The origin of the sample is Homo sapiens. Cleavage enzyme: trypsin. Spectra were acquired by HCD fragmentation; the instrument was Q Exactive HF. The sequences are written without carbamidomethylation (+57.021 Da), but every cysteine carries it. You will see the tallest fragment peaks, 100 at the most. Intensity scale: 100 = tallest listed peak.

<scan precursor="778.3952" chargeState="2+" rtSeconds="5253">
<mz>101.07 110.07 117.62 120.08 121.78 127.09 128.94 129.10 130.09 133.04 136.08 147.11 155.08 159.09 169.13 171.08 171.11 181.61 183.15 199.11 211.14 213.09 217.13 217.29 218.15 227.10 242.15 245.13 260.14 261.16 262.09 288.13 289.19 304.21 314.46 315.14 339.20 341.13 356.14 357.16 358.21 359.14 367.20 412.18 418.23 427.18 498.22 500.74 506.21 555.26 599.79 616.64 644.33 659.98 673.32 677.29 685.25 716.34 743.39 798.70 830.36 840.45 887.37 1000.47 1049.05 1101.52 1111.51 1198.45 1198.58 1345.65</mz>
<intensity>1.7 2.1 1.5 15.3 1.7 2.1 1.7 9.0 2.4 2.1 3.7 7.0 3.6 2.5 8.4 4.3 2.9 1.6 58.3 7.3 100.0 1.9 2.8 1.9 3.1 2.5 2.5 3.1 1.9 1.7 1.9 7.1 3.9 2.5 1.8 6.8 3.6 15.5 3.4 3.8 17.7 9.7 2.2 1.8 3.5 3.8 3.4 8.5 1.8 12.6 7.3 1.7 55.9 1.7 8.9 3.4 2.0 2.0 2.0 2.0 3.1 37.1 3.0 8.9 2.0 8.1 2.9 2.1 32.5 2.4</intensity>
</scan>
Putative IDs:
1. PLFPTCPVPEEAAK (confidence 99%)
Chemical formula: C71H110N16O21S | Calculated mass: 1554.7752 Da | Precursor mass error: +0.4 ppm | Explained intensity: 84% | Bonds covered: 11 of 13 | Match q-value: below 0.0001 | Order not fixed by the main ion series: P1-L2, P9-E10
Interpreted peaks: [(147.11, "y1"), (218.15, "y2"), (289.19, "y3"), (418.23, "y4"), (644.33, "y6"), (743.39, "y7"), (840.45, "y8"), (1000.47, "y9"), (500.74, "y9++"), (1101.52, "y10"), (1198.58, "y11"), (599.79, "y11++"), (1345.65, "y12"), (673.32, "y12++"), (211.14, "b2"), (358.21, "b3"), (716.34, "b6"), (129.10, "y1-H2O"), (130.09, "y1-NH3"), (183.15, "a2"), (171.11, "PT-CO internal"), (199.11, "PT internal"), (217.13, "FP-CO internal"), (227.10, "PE internal"), (245.13, "FP internal"), (261.16, "LF internal"), (262.09, "TC internal"), (341.13, "PTC-H2O internal"), (356.14, "PEE internal"), (357.16, "CPV internal"), (359.14, "PTC internal"), (427.18, "PEEA internal"), (498.22, "PEEAA internal"), (506.21, "FPTC internal"), (555.26, "PTCPV internal"), (120.08, "F immonium"), (133.04, "C(cam) immonium")]